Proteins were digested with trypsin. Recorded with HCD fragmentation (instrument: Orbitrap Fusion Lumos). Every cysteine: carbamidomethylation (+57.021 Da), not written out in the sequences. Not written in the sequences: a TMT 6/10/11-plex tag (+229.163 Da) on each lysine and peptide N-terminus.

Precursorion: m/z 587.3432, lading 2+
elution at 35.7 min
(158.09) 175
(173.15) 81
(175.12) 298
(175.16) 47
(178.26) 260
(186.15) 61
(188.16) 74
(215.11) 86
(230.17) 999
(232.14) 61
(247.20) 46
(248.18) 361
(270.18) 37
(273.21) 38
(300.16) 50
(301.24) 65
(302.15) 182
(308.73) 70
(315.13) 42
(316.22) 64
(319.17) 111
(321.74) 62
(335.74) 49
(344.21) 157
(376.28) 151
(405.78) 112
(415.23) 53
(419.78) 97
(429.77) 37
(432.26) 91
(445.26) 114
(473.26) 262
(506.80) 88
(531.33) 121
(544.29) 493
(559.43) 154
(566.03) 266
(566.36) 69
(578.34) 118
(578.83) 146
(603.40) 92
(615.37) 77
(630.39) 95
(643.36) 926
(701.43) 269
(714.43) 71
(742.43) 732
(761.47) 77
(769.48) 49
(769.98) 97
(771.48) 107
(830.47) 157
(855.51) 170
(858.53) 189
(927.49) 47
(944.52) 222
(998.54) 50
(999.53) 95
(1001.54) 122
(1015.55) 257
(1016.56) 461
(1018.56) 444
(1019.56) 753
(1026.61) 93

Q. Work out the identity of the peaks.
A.
- y1-NH3, 158.09
- y1, 175.12
- y2-NH3, 215.11
- cleaved tag, 230.17
- y2, 232.14
- internal AVV, 270.18
- internal EAV, 300.16
- y3-NH3, 302.15
- a1, 316.22
- y3, 319.17
- b1, 344.21
- y4-NH3, 415.23
- y4, 432.26
- a2, 445.26
- b2, 473.26
- y5, 531.33
- b3, 544.29
- p-H2O++, 578.34
- p-NH3++, 578.83
- a4, 615.37
- y6, 630.39
- b4, 643.36
- y7, 701.43
- a5, 714.43
- b5, 742.43
- y8, 830.47
- b6, 855.51

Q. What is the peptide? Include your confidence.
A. NEAVVISGR
Certainty: 0.99

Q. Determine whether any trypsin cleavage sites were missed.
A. The peptide contains none.

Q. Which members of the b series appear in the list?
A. b1, b2, b3, b4, b5 and b6.

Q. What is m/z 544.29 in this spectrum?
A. The ion b3 gives the peak at m/z 544.29; it corresponds to the first 3 residues (NEA), charge 1+.

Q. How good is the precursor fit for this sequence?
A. The theoretical m/z is 587.3431, which gives an error of +0.2 ppm.